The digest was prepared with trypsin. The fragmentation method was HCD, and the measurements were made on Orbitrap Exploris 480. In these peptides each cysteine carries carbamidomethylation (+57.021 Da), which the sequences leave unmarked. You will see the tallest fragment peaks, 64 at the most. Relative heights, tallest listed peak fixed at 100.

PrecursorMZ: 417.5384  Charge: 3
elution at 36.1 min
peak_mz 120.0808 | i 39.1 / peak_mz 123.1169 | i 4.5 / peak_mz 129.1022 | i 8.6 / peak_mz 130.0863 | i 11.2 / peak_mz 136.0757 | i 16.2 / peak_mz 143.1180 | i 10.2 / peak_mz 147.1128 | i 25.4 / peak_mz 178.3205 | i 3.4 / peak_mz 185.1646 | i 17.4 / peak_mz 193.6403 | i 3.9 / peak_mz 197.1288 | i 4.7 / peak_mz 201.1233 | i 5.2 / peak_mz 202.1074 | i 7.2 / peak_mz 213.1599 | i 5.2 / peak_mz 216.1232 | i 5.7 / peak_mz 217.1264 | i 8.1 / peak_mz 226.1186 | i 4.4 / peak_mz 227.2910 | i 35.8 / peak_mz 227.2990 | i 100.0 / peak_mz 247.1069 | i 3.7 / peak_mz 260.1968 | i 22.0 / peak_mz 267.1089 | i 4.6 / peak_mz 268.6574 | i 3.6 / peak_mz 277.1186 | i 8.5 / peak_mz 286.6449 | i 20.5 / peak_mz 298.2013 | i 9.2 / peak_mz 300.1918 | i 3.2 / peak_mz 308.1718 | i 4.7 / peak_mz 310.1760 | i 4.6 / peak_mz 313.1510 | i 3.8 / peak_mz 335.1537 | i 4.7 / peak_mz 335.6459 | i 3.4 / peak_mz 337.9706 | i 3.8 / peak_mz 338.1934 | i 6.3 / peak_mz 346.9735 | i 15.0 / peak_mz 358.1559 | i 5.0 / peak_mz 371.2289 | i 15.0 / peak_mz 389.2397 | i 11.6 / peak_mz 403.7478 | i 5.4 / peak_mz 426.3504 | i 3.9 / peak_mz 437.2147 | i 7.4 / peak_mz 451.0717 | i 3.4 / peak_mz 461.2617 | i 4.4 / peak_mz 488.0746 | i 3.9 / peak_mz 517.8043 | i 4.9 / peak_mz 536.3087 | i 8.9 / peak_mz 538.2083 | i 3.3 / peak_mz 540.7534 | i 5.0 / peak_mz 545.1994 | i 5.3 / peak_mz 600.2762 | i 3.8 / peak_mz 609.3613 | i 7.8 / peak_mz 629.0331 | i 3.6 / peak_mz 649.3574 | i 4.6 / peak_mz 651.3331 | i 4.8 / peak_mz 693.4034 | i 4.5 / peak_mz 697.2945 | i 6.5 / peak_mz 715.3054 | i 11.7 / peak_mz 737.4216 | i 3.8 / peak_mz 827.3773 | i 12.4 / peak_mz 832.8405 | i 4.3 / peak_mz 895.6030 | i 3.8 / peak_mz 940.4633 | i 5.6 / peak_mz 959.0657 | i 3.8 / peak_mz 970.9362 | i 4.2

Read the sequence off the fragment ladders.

The uncharged mass of the precursor at m/z 417.5384 (3+) is 1249.593 Da.

Stepping through the y ions from the C-terminus, beginning from water plus a proton (19.018):
y1 147.1128: +128.0950 = K
y2 260.1968: +113.0840 = L/I
y3 389.2397: +129.0429 = E
y4 536.3087: +147.0690 = F
y5 651.3331: +115.0244 = D
MH+ - last y ion: 599.27 = a stretch of undetermined residues

b ions read from the N-terminal end; the starting point is a proton (1.007):
b? 308.1718: +307.1645 = a stretch of undetermined residues
b? 437.2147: +129.0429 = E
b? 600.2762: +163.0615 = Y
b? 715.3054: +115.0292 = D

So far the sequence reads [307.1645]EYDFELK, with masses in place of the unread parts. Each L may be isoleucine.

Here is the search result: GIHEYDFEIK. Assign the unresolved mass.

- GIH: calculated 307.164, observed 307.1645
Total: 1249.598 Da calculated, 1249.593 Da from the precursor.

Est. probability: 99%
Annotation:
* 120.0808 = immonium F
* 129.1022 = y1-H2O+
* 130.0863 = y1-NH3+
* 136.0757 = immonium Y
* 143.1180 = a2+
* 147.1128 = y1+
* 260.1968 = y2+
* 268.6574 = y4++
* 308.1718 = b3+
* 358.1559 = b6++
* 371.2289 = y3-H2O+
* 389.2397 = y3+
* 437.2147 = b4+
* 536.3087 = y4+
* 540.7534 = y8++
* 545.1994 = HEYD internal
* 600.2762 = b5+
* 651.3331 = y5+
* 697.2945 = b6-H2O+
* 715.3054 = b6+